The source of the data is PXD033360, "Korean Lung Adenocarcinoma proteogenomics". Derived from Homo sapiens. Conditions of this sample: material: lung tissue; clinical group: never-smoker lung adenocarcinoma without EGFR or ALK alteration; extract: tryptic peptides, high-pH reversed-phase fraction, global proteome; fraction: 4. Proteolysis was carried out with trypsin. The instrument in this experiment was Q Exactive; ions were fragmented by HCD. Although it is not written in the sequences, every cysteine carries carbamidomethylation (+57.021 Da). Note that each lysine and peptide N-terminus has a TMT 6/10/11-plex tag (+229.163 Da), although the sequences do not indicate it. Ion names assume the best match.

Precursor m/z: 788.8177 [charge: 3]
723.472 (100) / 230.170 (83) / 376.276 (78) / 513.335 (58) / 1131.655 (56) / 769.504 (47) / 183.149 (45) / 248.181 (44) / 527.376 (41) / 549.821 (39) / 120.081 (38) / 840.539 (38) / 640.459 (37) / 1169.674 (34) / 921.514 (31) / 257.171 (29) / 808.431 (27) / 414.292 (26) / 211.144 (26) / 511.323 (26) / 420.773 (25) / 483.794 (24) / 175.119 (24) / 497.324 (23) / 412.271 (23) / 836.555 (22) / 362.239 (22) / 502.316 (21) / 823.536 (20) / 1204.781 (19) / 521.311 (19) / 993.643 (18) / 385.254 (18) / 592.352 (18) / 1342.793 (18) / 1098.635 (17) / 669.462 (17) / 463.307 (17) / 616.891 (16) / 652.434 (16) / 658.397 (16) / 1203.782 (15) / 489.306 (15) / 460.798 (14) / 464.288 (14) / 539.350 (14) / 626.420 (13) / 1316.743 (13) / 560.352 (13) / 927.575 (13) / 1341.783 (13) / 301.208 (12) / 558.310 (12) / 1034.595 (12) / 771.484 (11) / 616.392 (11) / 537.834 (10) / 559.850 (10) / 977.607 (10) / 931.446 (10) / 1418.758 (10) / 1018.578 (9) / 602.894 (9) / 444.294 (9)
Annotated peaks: 376.276 is y1; 513.335 is y2; 257.171 is y2++; 626.420 is y3; 723.472 is y4; 362.239 is y4++; 836.555 is y5; 301.208 is b1; 414.292 is b2; 527.376 is b3; 640.459 is b4; 769.504 is b5; 840.539 is b6; 927.575 is b7; 1098.635 is b10; 1169.674 is b11; 1316.743 is b12; 183.149 is internal-LP-CO; 211.144 is internal-LP; 120.081 is imm F; 230.170 is cleaved tag
First choice: AIIIEASGGGAFLVLPLHK (confidence 99%)
PTMs: only the fixed ones
Monoisotopic mass: 2363.4346 Da
Intensity explained: 50%
Cleavages seen: 15 of 18
From protein: Coronin-1C (CORO1C, Q9ULV4)
Protein's organism: Homo sapiens
Order taken from the database: L13-V14